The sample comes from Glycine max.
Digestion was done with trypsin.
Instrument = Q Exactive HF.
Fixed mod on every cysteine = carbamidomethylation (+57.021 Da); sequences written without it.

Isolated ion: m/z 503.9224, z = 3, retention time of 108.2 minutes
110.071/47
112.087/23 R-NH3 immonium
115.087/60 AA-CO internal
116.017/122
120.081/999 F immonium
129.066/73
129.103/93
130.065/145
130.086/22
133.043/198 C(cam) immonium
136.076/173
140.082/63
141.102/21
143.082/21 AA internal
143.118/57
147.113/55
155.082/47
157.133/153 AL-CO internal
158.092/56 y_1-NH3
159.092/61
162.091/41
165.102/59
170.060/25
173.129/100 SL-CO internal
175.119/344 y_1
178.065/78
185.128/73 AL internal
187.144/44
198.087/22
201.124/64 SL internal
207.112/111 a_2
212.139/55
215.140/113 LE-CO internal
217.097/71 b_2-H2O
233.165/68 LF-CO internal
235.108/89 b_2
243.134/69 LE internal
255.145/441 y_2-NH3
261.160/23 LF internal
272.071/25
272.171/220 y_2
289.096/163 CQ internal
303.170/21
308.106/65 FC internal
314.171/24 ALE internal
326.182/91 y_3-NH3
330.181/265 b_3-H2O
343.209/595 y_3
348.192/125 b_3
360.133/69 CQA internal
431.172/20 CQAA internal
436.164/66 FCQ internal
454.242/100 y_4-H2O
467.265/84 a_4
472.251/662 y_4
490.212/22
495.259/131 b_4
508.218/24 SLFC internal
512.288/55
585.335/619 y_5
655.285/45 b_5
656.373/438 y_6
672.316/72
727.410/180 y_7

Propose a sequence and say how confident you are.
FSLFCQAALEAPR
P(correct): 0.99

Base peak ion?
m/z 120.081 is labelled F immonium, which refers to the immonium ion of phenylalanine.

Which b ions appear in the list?
b2, b3, b4 and b5.

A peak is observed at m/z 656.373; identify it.
m/z 656.373 represents y_6, namely the last 6 residues (ALEAPR), charge 1+.

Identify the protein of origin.
Granule-bound starch synthase 1, chloroplastic/amyloplastic (LOC100817424, I1MKC8), residues 204 to 216; it is shared, with other genes numbering 1.